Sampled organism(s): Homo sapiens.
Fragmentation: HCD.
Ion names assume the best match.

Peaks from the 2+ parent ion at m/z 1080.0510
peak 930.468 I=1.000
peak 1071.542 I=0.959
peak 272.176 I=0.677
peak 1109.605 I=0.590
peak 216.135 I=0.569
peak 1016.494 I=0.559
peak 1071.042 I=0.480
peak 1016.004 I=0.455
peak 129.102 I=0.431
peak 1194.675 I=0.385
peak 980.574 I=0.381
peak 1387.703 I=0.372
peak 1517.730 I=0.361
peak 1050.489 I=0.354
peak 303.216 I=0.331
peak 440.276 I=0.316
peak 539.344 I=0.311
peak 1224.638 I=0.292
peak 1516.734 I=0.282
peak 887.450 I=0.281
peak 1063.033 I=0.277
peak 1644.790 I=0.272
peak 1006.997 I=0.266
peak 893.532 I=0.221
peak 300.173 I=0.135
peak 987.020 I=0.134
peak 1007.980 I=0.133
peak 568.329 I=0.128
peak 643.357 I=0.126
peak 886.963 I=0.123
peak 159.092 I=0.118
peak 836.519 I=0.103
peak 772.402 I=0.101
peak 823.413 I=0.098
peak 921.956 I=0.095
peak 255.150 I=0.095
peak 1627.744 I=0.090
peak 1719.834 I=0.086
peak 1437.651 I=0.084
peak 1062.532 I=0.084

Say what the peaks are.
y2 303.216
y3 440.276
y4 539.344
y7 836.519
y8 893.532
y9 980.574
y10 1109.605
y11 1224.638
y12 1387.703
y13 1516.734
y14 1644.790
y15(2+) 886.963
y16(2+) 930.468
y17(2+) 987.020
b2 300.173
b5 643.357
b6 772.402
b8 1050.489
b15 1719.834
b17(2+) 1006.997
y1-H2O 129.102
y16-NH3(2+) 921.956
a2 272.176
precursor-H2O(2+) 1071.042
precursor-NH3(2+) 1071.542
internal-SK 216.135
immonium W 159.092
y13 isotope 1517.730

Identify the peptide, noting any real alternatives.
WISKQEYDESGPSIVHRK
Estimated probability: 0.99
Runners-up: none

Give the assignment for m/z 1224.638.
Ion y11 is the peak at m/z 1224.638: the last 11 residues (DESGPSIVHRK), charge 1+.

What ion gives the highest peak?
The signal at m/z 930.468 is annotated y16(2+): the last 16 residues (SKQEYDESGPSIVHRK), charge 2+.